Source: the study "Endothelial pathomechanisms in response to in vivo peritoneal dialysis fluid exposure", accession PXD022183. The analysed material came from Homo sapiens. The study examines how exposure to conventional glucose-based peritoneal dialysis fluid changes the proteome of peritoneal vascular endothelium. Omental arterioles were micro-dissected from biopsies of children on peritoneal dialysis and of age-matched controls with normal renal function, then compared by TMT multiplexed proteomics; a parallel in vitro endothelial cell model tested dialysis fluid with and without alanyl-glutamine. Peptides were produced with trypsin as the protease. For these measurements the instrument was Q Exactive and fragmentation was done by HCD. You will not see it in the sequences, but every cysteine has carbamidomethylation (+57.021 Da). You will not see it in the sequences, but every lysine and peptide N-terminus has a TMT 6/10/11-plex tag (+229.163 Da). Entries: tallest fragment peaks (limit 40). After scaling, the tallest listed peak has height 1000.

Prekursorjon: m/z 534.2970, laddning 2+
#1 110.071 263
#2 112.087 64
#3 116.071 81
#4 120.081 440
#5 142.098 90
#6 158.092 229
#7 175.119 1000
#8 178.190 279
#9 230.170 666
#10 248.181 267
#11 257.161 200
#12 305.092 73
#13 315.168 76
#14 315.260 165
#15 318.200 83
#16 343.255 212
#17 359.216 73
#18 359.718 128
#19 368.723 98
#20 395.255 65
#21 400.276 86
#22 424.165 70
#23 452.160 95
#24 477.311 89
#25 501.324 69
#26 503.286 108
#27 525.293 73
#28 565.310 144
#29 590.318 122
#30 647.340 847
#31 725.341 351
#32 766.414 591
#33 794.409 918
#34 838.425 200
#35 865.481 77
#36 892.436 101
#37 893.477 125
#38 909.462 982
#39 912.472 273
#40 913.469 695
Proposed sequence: LCSGFVR
Confidence: 99%
Other contenders: none in contention
Elemental formula: C44[13C]4H79N12[15N]O12S
Monoisotopic mass: 1066.5796 Da
Mass error: -0.2 ppm
Backbone bonds with an ion: 6 of 6
Source protein: von Willebrand factor (VWF, P04275)
Order taken from the database: none
Assigned peaks: 112.09: imm(R-NH3), 120.08: imm(F), 158.09: y1-NH3, 175.12: y1, 230.17: whole tag, 257.16: y2-NH3, 305.09: int. CSG, 315.26: a1, 343.26: b1, 452.16: int. CSGF, 503.29: b2, 525.29: precursor-H2O²⁺, 565.31: y5, 590.32: b3, 647.34: b4, 725.34: y6, 766.41: a5, 794.41: b5, 865.48: a6, 893.48: b6